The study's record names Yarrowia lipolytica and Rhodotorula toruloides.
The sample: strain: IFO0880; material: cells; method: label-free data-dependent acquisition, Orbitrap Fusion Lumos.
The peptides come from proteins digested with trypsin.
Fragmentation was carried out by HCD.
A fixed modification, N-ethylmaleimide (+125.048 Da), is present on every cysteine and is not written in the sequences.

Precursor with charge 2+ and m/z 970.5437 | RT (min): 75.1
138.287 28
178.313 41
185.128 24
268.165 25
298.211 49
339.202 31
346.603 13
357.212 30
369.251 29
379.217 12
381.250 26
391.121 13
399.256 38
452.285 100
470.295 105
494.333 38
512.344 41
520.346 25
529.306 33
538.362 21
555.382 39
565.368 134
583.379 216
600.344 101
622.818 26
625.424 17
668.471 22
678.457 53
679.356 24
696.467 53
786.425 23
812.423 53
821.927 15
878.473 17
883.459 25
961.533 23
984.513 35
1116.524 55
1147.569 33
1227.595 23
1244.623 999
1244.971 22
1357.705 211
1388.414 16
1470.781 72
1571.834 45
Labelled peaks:
  529.306 y4
  600.344 y5
  812.423 y7
  883.459 y8
  984.513 y9
  1147.569 y10
  1244.623 y11
  622.818 y11++
  1357.705 y12
  679.356 y12++
  1470.781 y13
  1571.834 y14
  786.425 y14++
  185.128 b2
  298.211 b3
  369.251 b4
  470.295 b5
  583.379 b6
  696.467 b7
  1227.595 y11-NH3
  452.285 b5-H2O
  565.368 b6-H2O
  678.457 b7-H2O
  555.382 a6
  668.471 a7
  961.533 precursor-H2O++
  357.212 internal-ALAT
  399.256 internal-LATL
Candidate: IALATLLPYTAPDAPERK
Match confidence: 99%
Modifications: none
Calculated monoisotopic mass: 1939.0779 Da
Precursor mass error: -2.6 ppm
Cleavages seen: 12 of 17
Observed mass: 1939.073 Da
Residues the ladder does not order: I1-A2, P12-D13, P15-K18